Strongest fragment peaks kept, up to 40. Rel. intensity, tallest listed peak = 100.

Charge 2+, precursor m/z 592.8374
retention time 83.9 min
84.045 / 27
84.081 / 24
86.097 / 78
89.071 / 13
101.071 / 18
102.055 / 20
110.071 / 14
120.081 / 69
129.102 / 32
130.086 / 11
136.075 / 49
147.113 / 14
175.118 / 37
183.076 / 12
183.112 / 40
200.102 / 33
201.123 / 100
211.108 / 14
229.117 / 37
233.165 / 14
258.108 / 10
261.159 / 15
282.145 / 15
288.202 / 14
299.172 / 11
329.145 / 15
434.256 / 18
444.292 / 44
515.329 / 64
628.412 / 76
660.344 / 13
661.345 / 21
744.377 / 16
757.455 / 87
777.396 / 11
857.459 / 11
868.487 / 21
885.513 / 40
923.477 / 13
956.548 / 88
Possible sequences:
  EVAQELAGVIR [0.99]
Chemical formula: C51H89N15O17
Intensity explained: 69%
Backbone bonds with an ion: 8 of 10
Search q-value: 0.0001
Neutral mass: 1183.660 Da
Residues the ladder does not order: E1-V2, G8-V9
What each peak is:
* 84.05 = immonium E-H2O
* 86.10 = immonium L/I
* 101.07 = immonium Q
* 102.06 = a1
* 175.12 = y1
* 200.10 = internal AQ
* 201.12 = a2
* 211.11 = b2-H2O
* 229.12 = b2
* 258.11 = internal QE
* 282.15 = b3-H2O
* 288.20 = y2
* 299.17 = internal VAQ
* 329.15 = internal AQE
* 434.26 = y8-H2O(2+)
* 444.29 = y4
* 515.33 = y5
* 628.41 = y6
* 757.46 = y7
* 868.49 = y8-NH3
* 885.51 = y8
* 956.55 = y9

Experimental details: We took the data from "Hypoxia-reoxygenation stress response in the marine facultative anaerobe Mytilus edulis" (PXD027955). Species of origin: Mytilus edulis. Sample conditions: material: digestive gland mitochondria; extract: phosphoprotein enrichment; treatment: hypoxia-reoxygenation (10 min anoxia, 15 min reoxygenation). Peptides were generated by digestion with trypsin. The instrument used was Q Exactive.